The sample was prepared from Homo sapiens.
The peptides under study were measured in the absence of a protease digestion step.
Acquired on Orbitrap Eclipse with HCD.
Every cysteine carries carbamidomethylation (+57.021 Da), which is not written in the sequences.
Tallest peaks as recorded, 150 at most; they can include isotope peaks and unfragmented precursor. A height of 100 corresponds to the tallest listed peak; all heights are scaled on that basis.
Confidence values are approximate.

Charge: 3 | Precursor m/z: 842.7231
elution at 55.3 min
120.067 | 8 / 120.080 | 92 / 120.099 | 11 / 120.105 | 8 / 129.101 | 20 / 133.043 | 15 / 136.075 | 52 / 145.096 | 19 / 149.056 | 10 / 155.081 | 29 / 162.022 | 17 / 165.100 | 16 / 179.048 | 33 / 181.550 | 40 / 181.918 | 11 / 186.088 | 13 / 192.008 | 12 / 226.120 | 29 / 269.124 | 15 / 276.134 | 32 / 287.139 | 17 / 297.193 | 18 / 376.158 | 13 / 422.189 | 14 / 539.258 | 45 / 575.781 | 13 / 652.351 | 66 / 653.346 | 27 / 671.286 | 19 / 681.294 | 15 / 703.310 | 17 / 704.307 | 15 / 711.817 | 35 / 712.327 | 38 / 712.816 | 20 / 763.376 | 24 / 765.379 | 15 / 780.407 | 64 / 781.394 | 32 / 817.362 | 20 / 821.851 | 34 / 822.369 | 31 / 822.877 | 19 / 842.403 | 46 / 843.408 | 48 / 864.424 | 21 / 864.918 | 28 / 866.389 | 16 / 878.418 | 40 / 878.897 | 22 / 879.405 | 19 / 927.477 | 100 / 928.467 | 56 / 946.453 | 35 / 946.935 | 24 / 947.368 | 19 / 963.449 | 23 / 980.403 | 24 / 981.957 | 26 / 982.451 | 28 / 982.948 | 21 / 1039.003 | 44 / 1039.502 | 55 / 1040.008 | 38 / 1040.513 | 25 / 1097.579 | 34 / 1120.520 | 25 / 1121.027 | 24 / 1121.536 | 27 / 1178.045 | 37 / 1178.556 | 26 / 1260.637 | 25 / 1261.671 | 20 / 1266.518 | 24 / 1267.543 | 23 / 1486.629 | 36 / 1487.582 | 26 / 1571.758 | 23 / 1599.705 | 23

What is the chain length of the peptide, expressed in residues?
Residue count: 22.

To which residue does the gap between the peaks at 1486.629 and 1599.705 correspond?
Between the peaks lies a gap of 113.076, matching leucine or isoleucine (L/I), for which the residue mass is 113.084.

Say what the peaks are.
F immonium at 120.08; Y immonium at 136.08; a2 at 145.10; b2-H2O at 155.08; internal NA at 186.09; b3-H2O at 269.12; internal FQ at 276.13; b3 at 287.14; y4 at 539.26; y5 at 652.35; y6-NH3 at 763.38; y6 at 780.41; y7 at 927.48; y16^2 at 946.45; b9 at 963.45; y17^2 at 981.96; y17^2+i at 982.45; y17^2+2i at 982.95; y18^2 at 1039.00; y18^2+i at 1039.50; y18^2+2i at 1040.01; y18^2+3i at 1040.51; y9 at 1097.58; y19^2 at 1120.52; y19^2+i at 1121.03; y19^2+2i at 1121.54; y10 at 1260.64; b12 at 1266.52; b14 at 1486.63; b15 at 1599.71

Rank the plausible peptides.
ATNYNAGDRSTDYGIFQINSRY (0.99)

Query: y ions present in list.
y4, y5, y6, y7, y9, y10, y16, y17, y18 and y19.

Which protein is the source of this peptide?
Lysozyme C (LYZ, P61626), residues 60 to 81.

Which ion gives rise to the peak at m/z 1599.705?
m/z 1599.705: b15, the first 15 residues (ATNYNAGDRSTDYGI), charge 1+.